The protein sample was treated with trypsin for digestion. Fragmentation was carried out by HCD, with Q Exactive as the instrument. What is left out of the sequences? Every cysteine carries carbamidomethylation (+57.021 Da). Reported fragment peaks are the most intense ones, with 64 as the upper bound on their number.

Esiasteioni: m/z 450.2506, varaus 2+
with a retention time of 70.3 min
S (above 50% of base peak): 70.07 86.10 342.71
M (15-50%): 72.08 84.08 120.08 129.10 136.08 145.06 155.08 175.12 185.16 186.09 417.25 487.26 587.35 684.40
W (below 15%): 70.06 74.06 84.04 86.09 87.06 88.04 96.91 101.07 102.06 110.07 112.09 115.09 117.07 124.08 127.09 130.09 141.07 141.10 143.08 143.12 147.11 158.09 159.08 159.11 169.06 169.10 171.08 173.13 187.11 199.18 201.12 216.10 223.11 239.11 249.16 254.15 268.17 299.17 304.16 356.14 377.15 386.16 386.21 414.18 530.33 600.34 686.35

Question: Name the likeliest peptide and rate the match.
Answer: SGAPGIIER (confident)

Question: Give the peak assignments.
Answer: 70.07 = imm. P, 84.04 = imm. E-H2O, 86.10 = imm. L/I, 102.06 = imm. E, 112.09 = imm. R-NH3, 117.07 = a2, 127.09 = PG-CO internal, 141.10 = AP-CO internal, 145.06 = b2, 155.08 = PG internal, 158.09 = y1-NH3, 169.10 = AP internal, 175.12 = y1, 216.10 = b3, 268.17 = PGI internal, 304.16 = y2, 342.71 = y6^2+, 417.25 = y3, 530.33 = y4, 587.35 = y5, 684.40 = y6

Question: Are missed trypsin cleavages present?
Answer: It has none.

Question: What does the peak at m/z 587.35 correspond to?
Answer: The identity of the m/z 587.35 peak is y5: the last 5 residues (GIIER), charge 1+.